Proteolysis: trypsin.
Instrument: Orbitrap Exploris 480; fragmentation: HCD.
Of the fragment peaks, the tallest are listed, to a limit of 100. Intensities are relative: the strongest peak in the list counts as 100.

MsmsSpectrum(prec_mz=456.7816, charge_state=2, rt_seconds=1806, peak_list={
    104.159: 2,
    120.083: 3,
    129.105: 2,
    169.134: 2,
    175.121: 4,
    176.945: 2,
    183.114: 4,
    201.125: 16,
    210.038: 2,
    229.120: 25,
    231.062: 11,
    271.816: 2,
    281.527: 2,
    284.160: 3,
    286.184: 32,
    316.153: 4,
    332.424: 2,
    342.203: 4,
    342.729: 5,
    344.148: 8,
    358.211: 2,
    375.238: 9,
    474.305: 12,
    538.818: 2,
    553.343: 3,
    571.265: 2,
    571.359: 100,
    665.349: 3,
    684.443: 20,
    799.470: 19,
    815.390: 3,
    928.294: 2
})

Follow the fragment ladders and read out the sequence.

Precursor m/z 456.7816 at 2+ works out to 911.549 Da neutral mass.

y series from the C-terminal end, starting value H2O + H+ (19.018):
y1 175.121: +156.103 = R
y3 375.238: +200.117 = perhaps L/I + S, or T + V (order unknown)
y4 474.305: +99.067 = V
y5 571.359: +97.054 = P
y6 684.443: +113.084 = L/I
y7 799.470: +115.027 = D
Last y ion to whole peptide (MH+): 113.09 = L/I

Beginning at a proton (1.007), read the b ions from the N-terminus:
b2 229.120: +228.113 = perhaps D + L/I, or E + V, or M + P (order unknown)
b3 342.203: +113.083 = L/I

So far the sequence reads LDLPV[200.117]R, with masses in place of the unread parts. Leu and Ile weigh the same, so both are written L.

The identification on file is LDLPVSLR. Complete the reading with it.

200.117 = SL (calculated 200.116)
Peptide mass: 911.544 Da (calculated).

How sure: 99%
Annotated peaks:
175.121  y1
201.125  a2
229.120  b2
284.160  PVS internal
286.184  y5++
342.203  b3
342.729  y6++
358.211  y3-NH3
375.238  y3
474.305  y4
553.343  y5-H2O
571.359  y5
684.443  y6
799.470  y7